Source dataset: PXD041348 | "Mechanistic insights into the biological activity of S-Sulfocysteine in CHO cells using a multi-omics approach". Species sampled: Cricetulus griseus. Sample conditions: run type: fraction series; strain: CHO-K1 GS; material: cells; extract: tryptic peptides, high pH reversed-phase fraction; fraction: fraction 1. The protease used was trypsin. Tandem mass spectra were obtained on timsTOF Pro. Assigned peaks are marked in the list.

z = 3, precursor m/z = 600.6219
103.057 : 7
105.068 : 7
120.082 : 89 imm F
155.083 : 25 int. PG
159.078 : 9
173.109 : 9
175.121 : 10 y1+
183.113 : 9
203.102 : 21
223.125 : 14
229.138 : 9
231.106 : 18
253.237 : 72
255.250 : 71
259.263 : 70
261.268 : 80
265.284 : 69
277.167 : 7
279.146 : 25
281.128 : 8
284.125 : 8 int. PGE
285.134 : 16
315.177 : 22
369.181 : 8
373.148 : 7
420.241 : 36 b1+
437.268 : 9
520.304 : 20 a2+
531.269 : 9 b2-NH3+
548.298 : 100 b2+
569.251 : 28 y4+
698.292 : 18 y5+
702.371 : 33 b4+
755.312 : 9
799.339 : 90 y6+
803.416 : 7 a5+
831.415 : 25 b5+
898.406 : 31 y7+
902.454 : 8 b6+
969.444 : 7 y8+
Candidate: (tmtpro)-DQPGEAVTEFSC(cam)R
Confidence in the match: firm
Next best: none
Mods: a TMTpro tag on the N-terminus and carbamidomethylation on C12; Formula: C69[13C]7H119N19[15N]2O27S; Precursor mass error: -2.3 ppm; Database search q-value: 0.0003; Measured neutral mass: 1798.844 Da